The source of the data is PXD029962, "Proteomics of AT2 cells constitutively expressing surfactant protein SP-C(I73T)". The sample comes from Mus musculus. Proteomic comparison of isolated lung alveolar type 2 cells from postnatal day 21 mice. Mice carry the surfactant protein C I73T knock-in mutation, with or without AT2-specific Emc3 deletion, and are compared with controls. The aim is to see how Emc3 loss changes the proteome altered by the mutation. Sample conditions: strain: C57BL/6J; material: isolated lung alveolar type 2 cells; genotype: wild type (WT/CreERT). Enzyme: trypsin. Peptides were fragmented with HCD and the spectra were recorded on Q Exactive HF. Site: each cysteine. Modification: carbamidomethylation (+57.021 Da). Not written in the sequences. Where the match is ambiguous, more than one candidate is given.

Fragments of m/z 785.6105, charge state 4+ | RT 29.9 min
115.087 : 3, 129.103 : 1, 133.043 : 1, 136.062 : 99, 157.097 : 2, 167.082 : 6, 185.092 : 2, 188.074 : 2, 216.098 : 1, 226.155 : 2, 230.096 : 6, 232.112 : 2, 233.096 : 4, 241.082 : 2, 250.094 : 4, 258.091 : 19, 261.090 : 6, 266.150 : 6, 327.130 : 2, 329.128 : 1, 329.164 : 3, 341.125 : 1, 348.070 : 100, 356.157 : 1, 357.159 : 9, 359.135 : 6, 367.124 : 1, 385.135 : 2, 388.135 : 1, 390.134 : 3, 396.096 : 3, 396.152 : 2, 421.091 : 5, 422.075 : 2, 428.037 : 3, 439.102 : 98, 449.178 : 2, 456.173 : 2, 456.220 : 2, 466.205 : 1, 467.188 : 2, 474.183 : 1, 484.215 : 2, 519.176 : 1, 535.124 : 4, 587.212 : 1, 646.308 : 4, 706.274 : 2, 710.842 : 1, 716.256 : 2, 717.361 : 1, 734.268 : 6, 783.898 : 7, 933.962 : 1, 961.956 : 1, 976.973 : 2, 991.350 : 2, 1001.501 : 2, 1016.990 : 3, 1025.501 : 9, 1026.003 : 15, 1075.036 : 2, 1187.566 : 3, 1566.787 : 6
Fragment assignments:
- y8, 1001.501
- y10, 1187.566
- y14, 1566.787
- y14++, 783.898
- y19++, 976.973
- y20++, 1025.501
- y21++, 1075.036
- b2, 261.090
- b3, 390.134
- b4, 519.176
- b7, 734.268
- b9, 991.350
- y1-H2O, 129.103
- y20-NH3++, 1016.990
- b7-H2O, 716.256
- a2, 233.096
- a7, 706.274
- imm. C(cam), 133.043
- y20++ iso1, 1026.003
Ranking: {"MEEESGAPCVPSGNGAPGPKGEERPTQNEK": 0.90}
Modifications: only the fixed ones
Matched intensity: 16%
Cleavages seen: 10 of 29
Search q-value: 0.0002
Protein: Heterogeneous nuclear ribonucleoprotein M (Hnrnpm, Q9D0E1)
Protein's organism: Mus musculus
Stretches of unproven order: M1-E2, S5-A7, P8-C9, S12-A16, P17-K20, G21-E22, E23-K30